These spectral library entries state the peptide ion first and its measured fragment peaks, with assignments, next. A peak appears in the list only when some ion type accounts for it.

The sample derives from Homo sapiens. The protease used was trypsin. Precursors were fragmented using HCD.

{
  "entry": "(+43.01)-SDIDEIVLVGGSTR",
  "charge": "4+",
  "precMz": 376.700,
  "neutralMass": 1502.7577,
  "moz": [112.088, 158.093, 175.119, 201.609, 258.156, 259.140, 276.167, 363.199, 402.210, 420.221, 459.232, 477.244, 716.305, 815.375],
  "I": [105, 271, 1000, 111, 154, 160, 967, 673, 188, 475, 556, 913, 296, 106],
  "label": ["imm(R-NH3)", "y1-NH3", "y1", "y4-H2O^2+", "y2-H2O", "y2-NH3", "y2", "y3", "y4-H2O", "y4", "y5-H2O", "y5", "b6", "b7"]
}
Conf.: 90%

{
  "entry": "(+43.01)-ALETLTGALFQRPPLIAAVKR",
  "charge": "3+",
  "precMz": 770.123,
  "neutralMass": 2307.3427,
  "moz": [115.050, 120.081, 175.119, 185.128, 215.139, 228.134, 243.133, 357.177, 440.214, 458.225, 553.297, 698.438, 754.974, 755.476, 819.005, 869.528, 926.070, 926.578, 964.631, 976.599, 977.097, 1032.102, 1041.114, 1041.618],
  "I": [112, 111, 115, 154, 96, 491, 169, 420, 395, 299, 209, 215, 221, 236, 868, 1000, 427, 567, 82, 498, 728, 59, 258, 437],
  "label": ["b1", "imm(F)", "y1", "internal-AL", "internal-TL", "b2", "internal-LE", "b3", "b4-H2O", "b4", "b5-H2O", "y12^2+", "y13^2+", "y13^2+ iso1", "y15^2+", "y16^2+", "y17^2+", "y17^2+ iso1", "y9", "y18^2+", "y18^2+ iso1", "y19-H2O^2+", "y19^2+", "y19^2+ iso1"]
}
Conf.: 99%

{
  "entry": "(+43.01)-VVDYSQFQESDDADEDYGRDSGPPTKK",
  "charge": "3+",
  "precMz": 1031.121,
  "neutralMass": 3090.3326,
  "moz": [216.097, 242.149, 251.102, 275.206, 276.134, 279.097, 348.119, 357.177, 366.130, 424.255, 520.241, 570.362, 603.321, 627.387, 714.414, 818.392, 875.899, 976.928, 977.429, 1032.942, 1096.966, 1179.006, 1179.516, 1205.636, 1206.629, 1234.530, 1235.025, 1286.562, 1449.699, 1635.738],
  "I": [368, 505, 242, 97, 121, 226, 121, 1000, 100, 233, 355, 273, 106, 208, 448, 103, 353, 267, 479, 246, 251, 284, 627, 497, 563, 100, 224, 280, 233, 100],
  "label": ["internal-SQ", "b2", "internal-YS", "y2", "internal-QF", "internal-DY", "internal-DYS-H2O", "b3", "internal-DYS", "internal-PPTK", "b4", "y5", "y11^2+", "y6", "y7", "y15^2+", "y16^2+", "y18^2+", "y18^2+ iso1", "y19-NH3^2+", "y20-NH3^2+", "y21^2+", "y21^2+ iso1", "y11", "y11 iso1", "y22-NH3^2+", "y22-NH3^2+ iso1", "y23^2+", "y13", "y15"]
}
Conf.: 99%

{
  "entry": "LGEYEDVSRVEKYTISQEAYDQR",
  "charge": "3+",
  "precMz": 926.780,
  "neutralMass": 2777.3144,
  "moz": [101.071, 102.056, 136.076, 143.118, 171.113, 173.130, 175.119, 187.071, 201.123, 286.150, 300.155, 303.177, 652.307, 775.871, 781.356, 784.883, 909.406, 996.440, 1036.509, 1109.511, 1158.551, 1210.563, 1277.605, 1333.102, 1405.679],
  "I": [129, 213, 491, 121, 337, 60, 178, 87, 85, 105, 248, 1000, 195, 101, 181, 81, 82, 427, 81, 165, 99, 115, 152, 85, 73],
  "label": ["imm(Q)", "imm(E)", "imm(Y)", "a2", "b2", "internal-IS-CO", "y1", "internal-GE", "internal-IS", "y2-NH3", "b3", "y2", "y5", "b13-H2O^2+", "y6", "b13^2+", "y7", "y8", "y17^2+", "y9", "y19^2+", "y10", "b11", "y22^2+", "b12"]
}
Conf.: 99%